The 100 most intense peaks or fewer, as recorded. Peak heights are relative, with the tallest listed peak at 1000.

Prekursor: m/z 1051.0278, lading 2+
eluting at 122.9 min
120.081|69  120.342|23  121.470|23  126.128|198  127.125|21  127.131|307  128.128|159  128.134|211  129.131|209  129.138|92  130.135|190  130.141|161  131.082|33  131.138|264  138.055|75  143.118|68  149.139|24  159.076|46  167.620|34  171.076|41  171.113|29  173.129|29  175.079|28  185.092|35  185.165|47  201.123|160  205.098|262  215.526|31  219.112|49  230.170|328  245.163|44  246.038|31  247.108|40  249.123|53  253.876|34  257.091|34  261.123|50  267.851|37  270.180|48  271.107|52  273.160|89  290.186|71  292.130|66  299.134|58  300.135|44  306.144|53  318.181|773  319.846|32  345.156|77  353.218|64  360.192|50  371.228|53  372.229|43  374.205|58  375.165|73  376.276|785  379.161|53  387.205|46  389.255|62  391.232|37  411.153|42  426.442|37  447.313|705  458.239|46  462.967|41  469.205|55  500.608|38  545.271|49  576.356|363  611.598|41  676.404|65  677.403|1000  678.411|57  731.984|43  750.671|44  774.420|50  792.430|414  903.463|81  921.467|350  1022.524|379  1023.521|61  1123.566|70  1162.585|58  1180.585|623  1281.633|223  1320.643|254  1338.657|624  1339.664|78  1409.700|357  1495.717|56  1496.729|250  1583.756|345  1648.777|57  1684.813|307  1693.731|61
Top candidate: FGIVTSSAGTGTTEDTEAK[+229.1629]
Chance of being right: 99%
Modifications: a TMT 6/10/11-plex tag on K19
Monoisotopic mass: 2100.0425 Da
Error: -0.7 ppm
Bond coverage: 17 of 18
Protein match: SAP domain-containing ribonucleoprotein (SARNP, P82979)
Organism: Homo sapiens
Neutral mass: 2100.041 Da
Order not fixed by the main ion series: F1-G2
Peak identities: imm F at 120.081 | reporter at 126.128 | reporter at 127.125 | reporter at 127.131 | reporter at 128.128 | reporter at 128.134 | reporter at 129.131 | reporter at 129.138 | reporter at 130.135 | reporter at 130.141 | internal SA-CO at 131.082 | reporter at 131.138 | internal GI-CO at 143.118 | internal SA at 159.076 | internal GI at 171.113 | internal VT-CO at 173.129 | internal VT at 201.123 | b2 at 205.098 | cleaved tag at 230.170 | internal GIV at 270.180 | a3 at 290.186 | b3 at 318.181 | internal GIVT at 371.228 | y1 at 376.276 | y2 at 447.313 | y3 at 576.356 | y4 at 677.403 | y4 M+1 at 678.411 | y5-H2O at 774.420 | y5 at 792.430 | b10-H2O at 903.463 | b10 at 921.467 | y7 at 1022.524 | y7 M+1 at 1023.521 | y8 at 1123.566 | b13-H2O at 1162.585 | b13 at 1180.585 | y10 at 1281.633 | y11-H2O at 1320.643 | y11 at 1338.657 | y11 M+1 at 1339.664 | y12 at 1409.700 | y13 at 1496.729 | y14 at 1583.756 | y15 at 1684.813

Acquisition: The biological source of the sample is Homo sapiens. Experimental condition: material: lung tissue; clinical group: never-smoker lung adenocarcinoma without EGFR or ALK alteration; extract: tryptic peptides, high-pH reversed-phase fraction, global proteome; fraction: 19. Digested with trypsin. The measurements used Q Exactive as the mass spectrometer and HCD for fragmentation.